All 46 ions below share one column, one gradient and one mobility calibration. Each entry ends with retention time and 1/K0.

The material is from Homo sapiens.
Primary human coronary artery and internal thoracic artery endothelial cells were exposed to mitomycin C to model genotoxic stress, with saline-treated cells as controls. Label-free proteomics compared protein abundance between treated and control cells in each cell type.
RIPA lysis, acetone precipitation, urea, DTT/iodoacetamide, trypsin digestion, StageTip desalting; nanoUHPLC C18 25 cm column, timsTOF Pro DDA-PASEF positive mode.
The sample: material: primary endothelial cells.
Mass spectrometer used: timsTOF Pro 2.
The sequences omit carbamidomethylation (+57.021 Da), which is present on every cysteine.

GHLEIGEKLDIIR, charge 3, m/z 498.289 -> 1/K0 0.846, RT 30.6 min
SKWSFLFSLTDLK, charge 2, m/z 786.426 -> 1/K0 1.063, RT 58.2 min
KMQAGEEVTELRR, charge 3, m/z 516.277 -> 1/K0 0.811, RT 11.4 min
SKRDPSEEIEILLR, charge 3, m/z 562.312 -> 1/K0 0.808, RT 36.2 min
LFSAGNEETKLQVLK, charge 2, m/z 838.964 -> 1/K0 1.162, RT 30.2 min
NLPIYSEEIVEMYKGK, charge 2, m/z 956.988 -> 1/K0 1.202, RT 45.5 min
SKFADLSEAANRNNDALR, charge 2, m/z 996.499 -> 1/K0 1.213, RT 18.5 min
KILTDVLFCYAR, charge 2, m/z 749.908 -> 1/K0 1.049, RT 45.1 min
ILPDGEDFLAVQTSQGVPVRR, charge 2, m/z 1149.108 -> 1/K0 1.394, RT 42.0 min
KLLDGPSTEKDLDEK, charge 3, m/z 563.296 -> 1/K0 0.852, RT 14.0 min
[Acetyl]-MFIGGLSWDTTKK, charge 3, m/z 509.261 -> 1/K0 0.821, RT 38.9 min
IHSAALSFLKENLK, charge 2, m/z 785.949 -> 1/K0 1.107, RT 31.6 min
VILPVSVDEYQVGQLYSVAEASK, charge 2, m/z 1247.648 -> 1/K0 1.351, RT 56.6 min
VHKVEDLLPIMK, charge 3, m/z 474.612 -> 1/K0 0.834, RT 32.8 min
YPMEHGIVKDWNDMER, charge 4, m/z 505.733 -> 1/K0 0.857, RT 26.5 min
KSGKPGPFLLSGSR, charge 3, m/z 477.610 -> 1/K0 0.796, RT 16.1 min
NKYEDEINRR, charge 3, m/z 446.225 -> 1/K0 0.751, RT 8.0 min
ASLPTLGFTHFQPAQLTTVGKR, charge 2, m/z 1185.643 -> 1/K0 1.344, RT 47.0 min
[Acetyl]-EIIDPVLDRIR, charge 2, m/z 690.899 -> 1/K0 1.023, RT 49.6 min
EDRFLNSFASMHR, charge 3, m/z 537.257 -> 1/K0 0.834, RT 25.9 min
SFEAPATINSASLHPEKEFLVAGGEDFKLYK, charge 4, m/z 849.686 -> 1/K0 1.110, RT 48.3 min
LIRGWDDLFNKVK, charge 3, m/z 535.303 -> 1/K0 0.847, RT 40.9 min
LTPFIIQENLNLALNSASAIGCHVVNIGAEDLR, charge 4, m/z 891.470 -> 1/K0 1.090, RT 63.1 min
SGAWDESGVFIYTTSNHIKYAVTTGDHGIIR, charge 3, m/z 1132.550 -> 1/K0 1.318, RT 52.2 min
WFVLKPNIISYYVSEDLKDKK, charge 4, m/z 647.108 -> 1/K0 0.973, RT 54.2 min
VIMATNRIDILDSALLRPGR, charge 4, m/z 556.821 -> 1/K0 0.882, RT 49.6 min
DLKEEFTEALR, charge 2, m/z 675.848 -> 1/K0 0.983, RT 37.4 min
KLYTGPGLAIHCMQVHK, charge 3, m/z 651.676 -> 1/K0 0.898, RT 22.0 min
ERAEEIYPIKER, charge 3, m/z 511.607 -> 1/K0 0.825, RT 13.3 min
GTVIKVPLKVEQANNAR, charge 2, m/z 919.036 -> 1/K0 1.178, RT 21.9 min
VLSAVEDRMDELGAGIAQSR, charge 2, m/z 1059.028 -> 1/K0 1.249, RT 38.7 min
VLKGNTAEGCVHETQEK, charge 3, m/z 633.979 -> 1/K0 0.931, RT 7.3 min
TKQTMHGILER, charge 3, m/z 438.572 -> 1/K0 0.792, RT 10.2 min
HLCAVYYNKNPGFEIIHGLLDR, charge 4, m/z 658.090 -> 1/K0 0.939, RT 50.9 min
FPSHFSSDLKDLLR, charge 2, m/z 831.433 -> 1/K0 1.134, RT 41.4 min
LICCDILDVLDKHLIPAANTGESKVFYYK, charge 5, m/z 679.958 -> 1/K0 0.974, RT 58.4 min
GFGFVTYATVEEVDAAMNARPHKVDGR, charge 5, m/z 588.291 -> 1/K0 0.884, RT 50.7 min
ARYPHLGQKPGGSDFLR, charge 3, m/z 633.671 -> 1/K0 0.886, RT 17.6 min
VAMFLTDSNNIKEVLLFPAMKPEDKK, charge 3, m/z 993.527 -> 1/K0 1.238, RT 54.9 min
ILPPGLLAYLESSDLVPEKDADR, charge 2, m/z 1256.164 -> 1/K0 1.436, RT 60.3 min
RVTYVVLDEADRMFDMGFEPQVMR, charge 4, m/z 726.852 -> 1/K0 0.950, RT 57.4 min
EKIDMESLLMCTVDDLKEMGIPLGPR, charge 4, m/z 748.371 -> 1/K0 0.992, RT 63.9 min
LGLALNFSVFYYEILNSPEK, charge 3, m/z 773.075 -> 1/K0 1.014, RT 63.5 min
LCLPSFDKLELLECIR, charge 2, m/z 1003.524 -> 1/K0 1.205, RT 58.7 min
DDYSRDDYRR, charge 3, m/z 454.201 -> 1/K0 0.742, RT 6.6 min
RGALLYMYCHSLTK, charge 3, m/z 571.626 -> 1/K0 0.872, RT 25.6 min